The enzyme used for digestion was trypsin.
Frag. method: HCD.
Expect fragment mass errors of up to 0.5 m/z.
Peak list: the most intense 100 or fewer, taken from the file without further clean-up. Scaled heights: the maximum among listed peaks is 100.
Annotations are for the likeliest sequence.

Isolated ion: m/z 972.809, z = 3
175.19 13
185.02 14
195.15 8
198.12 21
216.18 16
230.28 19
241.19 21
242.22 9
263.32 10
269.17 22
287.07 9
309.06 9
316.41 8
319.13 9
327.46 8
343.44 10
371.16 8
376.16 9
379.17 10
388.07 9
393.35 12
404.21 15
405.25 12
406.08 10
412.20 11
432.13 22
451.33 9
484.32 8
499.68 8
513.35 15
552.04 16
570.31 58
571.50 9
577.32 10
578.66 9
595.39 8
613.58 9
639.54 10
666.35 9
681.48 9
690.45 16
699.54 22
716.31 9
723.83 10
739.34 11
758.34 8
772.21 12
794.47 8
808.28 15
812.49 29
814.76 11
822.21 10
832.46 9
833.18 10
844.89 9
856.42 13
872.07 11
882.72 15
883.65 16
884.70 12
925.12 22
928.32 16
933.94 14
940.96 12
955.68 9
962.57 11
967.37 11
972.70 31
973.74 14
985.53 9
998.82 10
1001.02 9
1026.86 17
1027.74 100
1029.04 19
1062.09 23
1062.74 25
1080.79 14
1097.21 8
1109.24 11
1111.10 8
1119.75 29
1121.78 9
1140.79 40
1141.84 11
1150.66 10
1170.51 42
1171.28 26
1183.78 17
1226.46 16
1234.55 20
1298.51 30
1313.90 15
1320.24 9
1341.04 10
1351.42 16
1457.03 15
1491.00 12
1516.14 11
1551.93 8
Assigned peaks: 175.19 y(1), 198.12 b(3)-H2O, 216.18 b(3), 269.17 b(4)-H2O, 287.07 b(4), 513.35 y(4), 570.31 y(5), 571.50 y(5) M+1, 681.48 y(6)-H2O, 699.54 y(6), 794.47 b(8), 812.49 y(7), 832.46 b(17)++, 883.65 y(8), 1026.86 y(20)++, 1027.74 y(10), 1062.09 y(21)++, 1119.75 y(22)++, 1140.79 y(11), 1141.84 y(11) M+1, 1170.51 b(12) or y(23)++, 1234.55 y(24)++, 1351.42 y(26)++
Interpretation: GGTAYQTDAGFTGPHDSIIGSAIEGPLQR
Match probability: 0.99
Alternatives: none close
Calculated monoisotopic mass: 2915.4050 Da; Matched intensity: 37%; Protein match: Phosphatase/phosphodiesterase DR_1281 (DR_1281, Q9RUV0); Residues: 186-214; Species: Deinococcus radiodurans